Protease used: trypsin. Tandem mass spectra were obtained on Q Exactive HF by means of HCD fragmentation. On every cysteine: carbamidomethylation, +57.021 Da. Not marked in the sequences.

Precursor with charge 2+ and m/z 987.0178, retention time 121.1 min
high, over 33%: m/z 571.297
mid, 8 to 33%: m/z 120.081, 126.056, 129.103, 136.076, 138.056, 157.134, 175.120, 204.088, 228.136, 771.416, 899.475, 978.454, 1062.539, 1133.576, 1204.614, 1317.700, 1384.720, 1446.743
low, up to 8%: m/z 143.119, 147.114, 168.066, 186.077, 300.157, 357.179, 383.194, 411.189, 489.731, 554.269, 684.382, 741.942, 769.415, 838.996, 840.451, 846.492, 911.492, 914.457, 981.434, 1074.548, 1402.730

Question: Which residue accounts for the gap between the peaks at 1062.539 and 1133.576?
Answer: The gap amounts to 71.037; the matching residue is alanine (A) at residue mass 71.037.

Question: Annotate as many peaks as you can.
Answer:
  175.12 y1 +R
  571.30 y5
  684.38 y6 +I
  771.42 y7 +S
  899.48 y8 +Q
  1062.54 y9 +Y
  1133.58 y10 +A
  1204.61 y11 +A
  1317.70 y12 +L
  1446.74 y13 +E
  228.14 b2 +VQ
  357.18 b3 +E
  769.42 b7
  840.45 b8 +A
  911.49 b9 +A
  1074.55 b10 +Y
  1402.73 b13 +QSI
  554.27 y5-NH3
  1384.72 b13-H2O
  300.16 internal-EGI
  136.08 Y immonium

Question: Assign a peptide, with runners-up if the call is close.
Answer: VQEGIELAAYQSIPGNQR
Posterior probability: 99%
Alternative assignments: none